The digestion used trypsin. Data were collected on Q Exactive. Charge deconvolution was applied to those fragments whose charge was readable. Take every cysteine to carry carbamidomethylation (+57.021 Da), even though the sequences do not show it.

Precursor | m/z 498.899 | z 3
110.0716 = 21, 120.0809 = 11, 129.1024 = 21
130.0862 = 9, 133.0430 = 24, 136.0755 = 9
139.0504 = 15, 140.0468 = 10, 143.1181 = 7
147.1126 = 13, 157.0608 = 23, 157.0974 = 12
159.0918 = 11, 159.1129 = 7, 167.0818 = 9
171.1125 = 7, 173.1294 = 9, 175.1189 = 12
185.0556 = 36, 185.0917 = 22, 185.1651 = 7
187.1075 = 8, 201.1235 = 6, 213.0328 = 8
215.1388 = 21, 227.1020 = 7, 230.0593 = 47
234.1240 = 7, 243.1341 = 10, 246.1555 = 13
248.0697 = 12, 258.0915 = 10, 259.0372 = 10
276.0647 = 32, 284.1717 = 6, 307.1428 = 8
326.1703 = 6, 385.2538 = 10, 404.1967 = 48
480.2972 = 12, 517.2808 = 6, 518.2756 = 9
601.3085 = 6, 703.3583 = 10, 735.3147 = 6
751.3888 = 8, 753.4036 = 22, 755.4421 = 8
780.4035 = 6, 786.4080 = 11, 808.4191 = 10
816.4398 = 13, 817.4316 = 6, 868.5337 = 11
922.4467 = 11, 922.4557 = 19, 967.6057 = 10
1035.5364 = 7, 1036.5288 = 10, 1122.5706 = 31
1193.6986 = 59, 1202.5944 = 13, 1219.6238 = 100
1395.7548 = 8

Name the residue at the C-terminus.
K (lysine).

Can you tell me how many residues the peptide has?
The peptide has 13 residues.

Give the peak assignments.
ion	m/z
Imm-H	110.0716
y1-H2O	129.1024
y1-NH3	130.0862
a1	133.0430
y1	147.1126
a2	248.0697
b2	276.0647
y2	307.1428
y3	404.1967
y4	517.2808
y9^2	518.2756
y11-H2O^2	601.3085
y6	751.3888
y7	808.4191
y8	922.4557
y9	1035.5364
y10	1122.5706
y11-NH3	1202.5944
y11	1219.6238

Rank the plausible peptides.
CDPSINGPHLPCK
Confidence: 99%

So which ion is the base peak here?
The peak at m/z 1219.6238 is assigned to y11, which represents the last 11 residues (PSINGPHLPCK), charge 1+.

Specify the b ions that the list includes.
b2.

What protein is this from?
FZ domain-containing protein (NEMVEDRAFT_v1g243916, A7SA89), residues 88 to 100 (shared; other genes: 1).